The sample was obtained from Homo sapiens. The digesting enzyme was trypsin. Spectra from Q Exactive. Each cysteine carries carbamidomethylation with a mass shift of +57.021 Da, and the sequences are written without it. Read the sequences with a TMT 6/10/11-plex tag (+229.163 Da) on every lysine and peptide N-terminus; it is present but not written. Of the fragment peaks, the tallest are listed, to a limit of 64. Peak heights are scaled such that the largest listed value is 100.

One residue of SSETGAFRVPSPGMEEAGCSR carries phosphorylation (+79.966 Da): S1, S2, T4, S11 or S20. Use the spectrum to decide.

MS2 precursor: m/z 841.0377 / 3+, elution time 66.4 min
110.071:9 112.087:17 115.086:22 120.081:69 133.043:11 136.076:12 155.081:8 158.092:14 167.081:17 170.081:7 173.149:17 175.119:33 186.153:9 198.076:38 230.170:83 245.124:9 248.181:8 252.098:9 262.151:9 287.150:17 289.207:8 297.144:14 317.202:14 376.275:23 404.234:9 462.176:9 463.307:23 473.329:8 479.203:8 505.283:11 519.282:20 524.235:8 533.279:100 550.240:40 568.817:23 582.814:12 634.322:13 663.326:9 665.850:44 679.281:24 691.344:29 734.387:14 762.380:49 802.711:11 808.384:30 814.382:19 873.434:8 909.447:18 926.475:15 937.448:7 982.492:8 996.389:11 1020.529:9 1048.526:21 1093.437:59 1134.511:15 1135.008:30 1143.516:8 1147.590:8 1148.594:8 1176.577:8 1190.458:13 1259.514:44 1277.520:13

When tested against b5 at 691.344, b6 at 762.380 and b7 at 909.447, the placement at S11 holds and the placement at T4 does not. The observation of b3 at 533.279, b5 at 691.344 and b6 at 762.380 is consistent with S11 and inconsistent with S2. Judged by y5 at 550.240, y6 at 679.281 and y10 at 1093.437, the fit is to S11 and not to S20. The modified site is S11, giving SSETGAFRVPS[Phospho]PGMEEAGCSR.

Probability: 99%
Matched peaks: imm(R-NH3) 112.087 | imm(F) 120.081 | imm(C(cam)) 133.043 | int(PG) 155.081 | y1-NH3 158.092 | y1 175.119 | whole tag 230.170 | y2-NH3 245.124 | y2 262.151 | a1 289.207 | b1 317.202 | b2 404.234 | y4-NH3 462.176 | y4 479.203 | a3 505.283 | b3 533.279 | y5 550.240 | b9++ 582.814 | b4 634.322 | b11-H3PO4++ 665.850 | y6 679.281 | b5 691.344 | a6 734.387 | b6 762.380 | p-H3PO4+++ 808.384 | b7 909.447 | b16-H3PO4++ 937.448 | y9 996.389 | b8-NH3 1048.526 | y10 1093.437 | b9-NH3 1147.590 | b9-NH3 13C 1148.594 | y12-H3PO4 1259.514